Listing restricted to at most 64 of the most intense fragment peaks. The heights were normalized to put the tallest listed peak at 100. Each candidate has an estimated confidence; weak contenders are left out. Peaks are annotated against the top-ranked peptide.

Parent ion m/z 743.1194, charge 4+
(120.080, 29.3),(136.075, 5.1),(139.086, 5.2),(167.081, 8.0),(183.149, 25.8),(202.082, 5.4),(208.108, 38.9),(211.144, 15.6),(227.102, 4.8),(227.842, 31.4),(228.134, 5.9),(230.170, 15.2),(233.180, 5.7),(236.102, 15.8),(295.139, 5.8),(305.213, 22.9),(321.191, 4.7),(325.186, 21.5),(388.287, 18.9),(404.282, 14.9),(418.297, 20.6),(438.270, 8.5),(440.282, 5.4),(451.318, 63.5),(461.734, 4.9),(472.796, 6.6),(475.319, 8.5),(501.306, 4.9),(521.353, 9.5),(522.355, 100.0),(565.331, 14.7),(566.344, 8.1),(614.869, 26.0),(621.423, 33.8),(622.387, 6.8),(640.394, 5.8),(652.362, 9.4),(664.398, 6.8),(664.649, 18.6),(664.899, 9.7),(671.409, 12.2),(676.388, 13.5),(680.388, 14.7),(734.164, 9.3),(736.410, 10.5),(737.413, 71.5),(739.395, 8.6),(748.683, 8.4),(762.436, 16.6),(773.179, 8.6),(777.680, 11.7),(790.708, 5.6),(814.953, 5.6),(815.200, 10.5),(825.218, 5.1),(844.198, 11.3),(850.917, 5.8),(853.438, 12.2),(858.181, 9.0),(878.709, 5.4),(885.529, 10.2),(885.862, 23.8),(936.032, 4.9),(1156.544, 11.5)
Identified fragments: 451.32 y1 +K(+304.21), 566.34 y2 +D, 680.39 y3 +N, 850.92 y11²⁺, 418.30 b1 +(+304.21)-L, 565.33 b2 +M(+15.99), 652.36 b3 +S, 739.40 b4 +S, 853.44 b5 +N, 1156.54 b8 +STD, 325.19 internal-PLN, 438.27 internal-LPLN, 120.08 imm. F, 305.21 tag ion
Leading candidate: (+304.21)-LM(+15.99)SSNSTDLPLNIEC(+57.02)FM(+15.99)NDK(+304.21)
Posterior probability: 99%
Formula: C113[13C]14H207N27[15N]4O43S3
Theoretical neutral mass: 2968.4477 Da
Precursor mass error: +0.3 ppm
Intensity explained: 26%
Bond coverage: 10 of 19
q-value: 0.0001
Neutral mass: 2968.448 Da
Order taken from the database: S6-D8, P10-M17

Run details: Organism: Homo sapiens. Sample conditions: method: TMTpro 18-plex, Orbitrap HCD MS2. Proteolysis: trypsin. Fragmentation technique: HCD.